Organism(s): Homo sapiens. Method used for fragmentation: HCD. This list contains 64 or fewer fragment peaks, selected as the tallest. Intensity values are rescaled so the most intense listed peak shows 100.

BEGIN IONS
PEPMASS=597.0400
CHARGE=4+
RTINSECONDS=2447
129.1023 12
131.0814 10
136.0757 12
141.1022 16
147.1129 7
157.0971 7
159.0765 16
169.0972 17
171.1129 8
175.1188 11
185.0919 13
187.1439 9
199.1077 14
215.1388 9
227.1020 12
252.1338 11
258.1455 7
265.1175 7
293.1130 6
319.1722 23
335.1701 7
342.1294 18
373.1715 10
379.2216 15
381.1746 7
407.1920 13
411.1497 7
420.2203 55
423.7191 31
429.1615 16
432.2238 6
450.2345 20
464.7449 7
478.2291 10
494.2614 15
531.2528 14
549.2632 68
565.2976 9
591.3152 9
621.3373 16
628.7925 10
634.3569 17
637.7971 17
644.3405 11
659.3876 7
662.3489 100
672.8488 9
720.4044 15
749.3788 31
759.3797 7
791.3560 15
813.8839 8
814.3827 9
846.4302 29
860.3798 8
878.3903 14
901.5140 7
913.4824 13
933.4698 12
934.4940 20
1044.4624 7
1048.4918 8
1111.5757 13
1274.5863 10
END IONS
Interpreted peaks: y1 +R at 175.12, y3 +GS at 319.17, y4 +T at 420.22, y7 +SLE at 749.38, y8 +P at 846.43, y8^2+ at 423.72, y9 +S at 933.47, y10 +D at 1048.49, y12 +PE at 1274.59, y12^2+ at 637.80, y16^2+ at 813.88, b2 +AP at 169.10, b5 +PPD at 478.23, b6 +A at 549.26, b7 +L at 662.35, b10 +PPG at 913.48, b12 +PT at 1111.58, y12-18^2+ at 628.79, b6-18 at 531.25, b7-18 at 644.34, a2 at 141.10, a5 at 450.23, a7 at 634.36, internal-TG-28 at 131.08, internal-SP-28 at 157.10, internal-TG at 159.08, internal-PT-28 at 171.11, internal-SP at 185.09, internal-PT at 199.11, internal-PE at 227.10, internal-PPG at 252.13, internal-PED at 342.13, internal-PPDA at 381.17, internal-PPPD at 407.19, internal-PEDS at 429.16, internal-PPDAL at 494.26, internal-PPPDAL at 591.32, y16^2+ iso1 at 814.38
Candidate sequences: {"APPPDALPPGPTPEDSPSLETGSR": "highly likely"}
Calculated monoisotopic mass: 2384.1496 Da
Matched intensity: 74%
Protein: Golgi reassembly-stacking protein 1 (GORASP1, Q9BQQ3)
Precursor neutral mass: 2384.131 Da